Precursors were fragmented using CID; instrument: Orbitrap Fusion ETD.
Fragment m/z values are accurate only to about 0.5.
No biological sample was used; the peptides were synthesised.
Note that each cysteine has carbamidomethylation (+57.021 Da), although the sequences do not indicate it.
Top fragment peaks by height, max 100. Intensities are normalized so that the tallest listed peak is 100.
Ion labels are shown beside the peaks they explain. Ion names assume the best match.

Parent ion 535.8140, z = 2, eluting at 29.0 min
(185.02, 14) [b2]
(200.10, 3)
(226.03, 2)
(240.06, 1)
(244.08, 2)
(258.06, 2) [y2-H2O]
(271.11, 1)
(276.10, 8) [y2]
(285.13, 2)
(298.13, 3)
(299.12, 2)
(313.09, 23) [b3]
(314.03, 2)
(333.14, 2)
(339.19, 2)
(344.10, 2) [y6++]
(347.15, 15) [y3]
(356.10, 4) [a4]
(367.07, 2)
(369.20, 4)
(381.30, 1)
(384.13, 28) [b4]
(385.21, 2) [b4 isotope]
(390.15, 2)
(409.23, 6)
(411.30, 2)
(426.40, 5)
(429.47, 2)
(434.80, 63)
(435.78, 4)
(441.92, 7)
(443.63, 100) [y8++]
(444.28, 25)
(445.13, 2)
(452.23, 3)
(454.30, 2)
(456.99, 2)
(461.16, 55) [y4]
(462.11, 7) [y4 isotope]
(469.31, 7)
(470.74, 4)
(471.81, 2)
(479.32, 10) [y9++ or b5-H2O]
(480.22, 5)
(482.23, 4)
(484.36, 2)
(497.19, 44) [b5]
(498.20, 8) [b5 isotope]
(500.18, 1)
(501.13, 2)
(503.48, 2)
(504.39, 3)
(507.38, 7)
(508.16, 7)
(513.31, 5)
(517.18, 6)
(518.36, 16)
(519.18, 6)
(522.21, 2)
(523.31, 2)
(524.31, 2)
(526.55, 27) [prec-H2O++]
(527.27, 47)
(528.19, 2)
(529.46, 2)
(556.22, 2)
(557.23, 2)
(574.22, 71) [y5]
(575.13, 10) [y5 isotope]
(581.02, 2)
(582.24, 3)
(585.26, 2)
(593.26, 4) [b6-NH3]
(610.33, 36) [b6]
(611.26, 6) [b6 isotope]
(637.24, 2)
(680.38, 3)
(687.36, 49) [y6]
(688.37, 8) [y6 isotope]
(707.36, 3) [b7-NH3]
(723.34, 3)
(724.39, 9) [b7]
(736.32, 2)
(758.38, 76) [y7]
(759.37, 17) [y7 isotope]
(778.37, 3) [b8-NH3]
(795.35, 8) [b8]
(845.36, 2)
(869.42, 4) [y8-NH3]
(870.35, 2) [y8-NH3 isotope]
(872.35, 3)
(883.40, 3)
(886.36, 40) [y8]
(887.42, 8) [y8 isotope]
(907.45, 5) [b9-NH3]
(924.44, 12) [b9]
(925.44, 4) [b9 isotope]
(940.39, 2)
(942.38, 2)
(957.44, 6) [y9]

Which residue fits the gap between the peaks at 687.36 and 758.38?
Peak-to-peak difference 71.02; matches alanine (A), residue mass 71.04.

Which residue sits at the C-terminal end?
It is lysine (K).

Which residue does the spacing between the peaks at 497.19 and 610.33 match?
It works out to 113.14, which fits leucine or isoleucine (L/I) (residue mass 113.08).

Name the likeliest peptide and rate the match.
LAQALLNAEK
Assignment confidence: very high
Runners-up: none

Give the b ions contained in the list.
b2, b3, b4, b5, b6, b7, b8 and b9.

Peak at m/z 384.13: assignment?
m/z 384.13 is assigned as b4, that is, the first 4 residues (LAQA), charge 1+.

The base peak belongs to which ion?
At m/z 443.63: y8++, corresponding to the last 8 residues (QALLNAEK), charge 2+.

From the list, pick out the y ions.
y2, y3, y4, y5, y6, y7, y8 and y9.